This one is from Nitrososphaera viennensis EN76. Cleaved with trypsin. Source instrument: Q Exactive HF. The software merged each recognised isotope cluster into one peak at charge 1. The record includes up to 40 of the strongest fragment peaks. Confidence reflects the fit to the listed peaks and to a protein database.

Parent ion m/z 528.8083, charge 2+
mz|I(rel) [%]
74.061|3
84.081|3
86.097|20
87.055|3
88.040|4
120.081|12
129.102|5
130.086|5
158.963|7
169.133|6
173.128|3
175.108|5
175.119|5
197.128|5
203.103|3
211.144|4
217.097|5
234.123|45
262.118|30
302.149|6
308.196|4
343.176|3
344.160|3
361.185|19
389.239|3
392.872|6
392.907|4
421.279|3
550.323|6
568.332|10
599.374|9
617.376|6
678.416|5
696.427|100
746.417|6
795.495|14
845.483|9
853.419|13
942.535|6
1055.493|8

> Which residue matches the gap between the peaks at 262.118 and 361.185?
The distance between the peaks is 99.067, which fits the residue mass of valine (V), 99.068.

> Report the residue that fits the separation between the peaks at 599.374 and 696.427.
The residue mass of proline (P) is 97.053, which matches the gap of 97.053.

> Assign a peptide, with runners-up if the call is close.
  NFVPPLLEK [0.99]

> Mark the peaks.
389.24 -> y3 +LEK, 599.37 -> y5 +PL, 696.43 -> y6 +P, 795.50 -> y7 +V, 262.12 -> b2 +NF, 361.19 -> b3 +V, 129.10 -> y1-H2O, 130.09 -> y1-NH3, 678.42 -> y6-H2O, 343.18 -> b3-H2O, 344.16 -> b3-NH3, 87.06 -> a1, 234.12 -> a2, 169.13 -> int(VP-CO), 197.13 -> int(VP), 211.14 -> int(PL), 308.20 -> int(PPL), 421.28 -> int(PPLL), 550.32 -> int(PPLLE), 84.08 -> immonium K-NH3, 86.10 -> immonium L/I, 120.08 -> immonium F

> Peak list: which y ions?
y3, y5, y6 and y7.

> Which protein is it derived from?
Potassium-transporting ATPase ATP-binding subunit (kdpB, A0A060HPD2), residues 363 to 371.

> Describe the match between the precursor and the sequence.
Theory gives m/z 528.8080; the error is then +0.5 ppm.

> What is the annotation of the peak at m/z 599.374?
It is y5 at m/z 599.374: the last 5 residues (PLLEK), charge 1+.